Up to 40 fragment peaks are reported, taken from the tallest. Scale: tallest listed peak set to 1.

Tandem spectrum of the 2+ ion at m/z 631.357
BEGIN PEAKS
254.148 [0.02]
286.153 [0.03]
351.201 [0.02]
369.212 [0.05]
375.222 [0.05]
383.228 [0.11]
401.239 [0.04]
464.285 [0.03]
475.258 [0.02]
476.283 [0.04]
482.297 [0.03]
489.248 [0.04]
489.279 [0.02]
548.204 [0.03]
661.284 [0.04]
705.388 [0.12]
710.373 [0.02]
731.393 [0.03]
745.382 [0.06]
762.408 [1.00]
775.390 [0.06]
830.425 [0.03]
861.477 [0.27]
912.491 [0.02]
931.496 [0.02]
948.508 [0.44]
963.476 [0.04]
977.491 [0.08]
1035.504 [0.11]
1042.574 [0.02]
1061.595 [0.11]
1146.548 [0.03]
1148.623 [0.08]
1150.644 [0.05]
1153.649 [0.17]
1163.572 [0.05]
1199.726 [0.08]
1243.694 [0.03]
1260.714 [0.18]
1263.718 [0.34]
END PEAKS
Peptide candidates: {"LSLSVGQTTLSR": 0.99}
Chemical formula: C53H96N16O19; Calculated monoisotopic mass: 1260.7038 Da; Cleavages seen: 7 of 11; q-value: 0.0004; From protein: Mini-chromosome maintenance complex-binding protein (Mcmbp, Q8R3C0); Residues: 603-614; Termini: one end was not made by the enzyme; Stretches of unproven order: Q7-T8, T9-R12
Assignments: 476.28 (y4), 705.39 (y6), 762.41 (y7), 861.48 (y8), 948.51 (y9), 1061.60 (y10), 1148.62 (y11), 401.24 (b4), 745.38 (y7-NH3), 383.23 (b4-H2O), 482.30 (b5-H2O)

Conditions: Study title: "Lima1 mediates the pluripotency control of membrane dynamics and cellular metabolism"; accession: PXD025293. Species: Mus musculus. Sample conditions: treatment: proximity-dependent biotinylation of Lima1 interactors; extract: anti-biotin antibody enrichment of biotinylated peptides. Cleaved with trypsin. Recorded on timsTOF Pro. Note that fragments of known charge are reported as if singly charged.